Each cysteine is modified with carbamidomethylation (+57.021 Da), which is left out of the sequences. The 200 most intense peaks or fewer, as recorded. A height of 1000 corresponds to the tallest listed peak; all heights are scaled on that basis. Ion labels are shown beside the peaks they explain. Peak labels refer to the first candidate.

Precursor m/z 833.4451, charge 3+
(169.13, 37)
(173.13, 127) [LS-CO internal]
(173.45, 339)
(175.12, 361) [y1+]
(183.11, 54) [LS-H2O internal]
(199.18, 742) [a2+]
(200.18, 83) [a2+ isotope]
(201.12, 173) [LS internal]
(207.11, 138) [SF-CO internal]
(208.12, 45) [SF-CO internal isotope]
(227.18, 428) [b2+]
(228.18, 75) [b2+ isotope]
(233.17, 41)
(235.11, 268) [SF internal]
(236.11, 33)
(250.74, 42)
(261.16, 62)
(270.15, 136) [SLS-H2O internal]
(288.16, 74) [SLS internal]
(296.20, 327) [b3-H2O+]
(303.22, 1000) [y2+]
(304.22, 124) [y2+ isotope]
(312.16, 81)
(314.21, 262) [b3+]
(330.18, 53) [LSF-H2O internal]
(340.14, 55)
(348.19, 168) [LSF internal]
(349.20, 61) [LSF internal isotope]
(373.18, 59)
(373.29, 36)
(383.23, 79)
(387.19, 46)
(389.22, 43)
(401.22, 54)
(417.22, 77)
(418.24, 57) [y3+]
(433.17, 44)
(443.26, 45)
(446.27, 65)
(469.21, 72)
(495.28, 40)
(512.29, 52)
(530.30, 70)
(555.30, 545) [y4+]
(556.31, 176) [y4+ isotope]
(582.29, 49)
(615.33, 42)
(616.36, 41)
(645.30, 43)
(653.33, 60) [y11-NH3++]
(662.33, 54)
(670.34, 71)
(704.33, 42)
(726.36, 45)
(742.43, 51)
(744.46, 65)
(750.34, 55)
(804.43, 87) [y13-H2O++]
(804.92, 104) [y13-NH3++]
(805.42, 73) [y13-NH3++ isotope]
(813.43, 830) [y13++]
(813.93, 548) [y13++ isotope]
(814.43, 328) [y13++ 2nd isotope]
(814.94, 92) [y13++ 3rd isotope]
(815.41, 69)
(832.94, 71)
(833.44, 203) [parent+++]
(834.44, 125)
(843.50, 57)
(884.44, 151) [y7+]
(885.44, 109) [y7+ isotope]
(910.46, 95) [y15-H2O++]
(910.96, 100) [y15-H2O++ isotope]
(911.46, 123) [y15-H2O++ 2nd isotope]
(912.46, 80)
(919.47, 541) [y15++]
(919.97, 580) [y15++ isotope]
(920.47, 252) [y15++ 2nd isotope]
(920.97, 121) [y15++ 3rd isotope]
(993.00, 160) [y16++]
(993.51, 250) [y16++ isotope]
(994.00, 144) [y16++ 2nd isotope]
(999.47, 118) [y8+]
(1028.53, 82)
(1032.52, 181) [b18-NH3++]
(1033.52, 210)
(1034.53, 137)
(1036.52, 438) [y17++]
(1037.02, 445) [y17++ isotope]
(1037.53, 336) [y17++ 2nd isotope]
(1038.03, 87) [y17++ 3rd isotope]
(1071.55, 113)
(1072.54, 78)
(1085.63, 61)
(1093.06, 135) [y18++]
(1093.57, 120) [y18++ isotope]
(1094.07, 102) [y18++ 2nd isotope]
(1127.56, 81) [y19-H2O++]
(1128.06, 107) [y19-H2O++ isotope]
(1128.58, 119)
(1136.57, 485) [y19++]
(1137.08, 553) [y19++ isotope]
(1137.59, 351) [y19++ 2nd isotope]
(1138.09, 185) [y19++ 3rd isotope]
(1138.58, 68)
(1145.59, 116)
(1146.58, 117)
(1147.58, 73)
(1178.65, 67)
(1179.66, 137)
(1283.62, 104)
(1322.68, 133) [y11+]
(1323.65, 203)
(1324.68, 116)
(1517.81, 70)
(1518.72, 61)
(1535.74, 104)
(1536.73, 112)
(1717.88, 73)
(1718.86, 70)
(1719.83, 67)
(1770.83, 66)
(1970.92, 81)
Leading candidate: LLSLSFPDFRPLIN[Deamidated]NTNHDKR
Reliability: 0.85
Close rivals: LLSLSFPDFRPLINNTN[Deamidated]HDKR, probability 0.10
Same sequence; the site is what is uncertain.
Formula: C112H176N32O33; Matched intensity: 74%; Backbone bonds with an ion: 13 of 20; Protein: DNA polymerase III, beta subunit (dnaN, D5RAM5); Location: 230-250; Protein's organism: Fusobacterium nucleatum; Neutral mass: 2497.313 Da; Residues the ladder does not order: P7-D8, F9-R10, P11-I13, N15-N17

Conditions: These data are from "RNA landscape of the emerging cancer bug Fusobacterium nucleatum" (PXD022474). The sample is from Fusobacterium nucleatum subsp. nucleatum ATCC 23726. Recorded for this sample: strain: ATCC 23726. The digest was prepared with trypsin. Fragmentation: HCD; instrument: Orbitrap Fusion.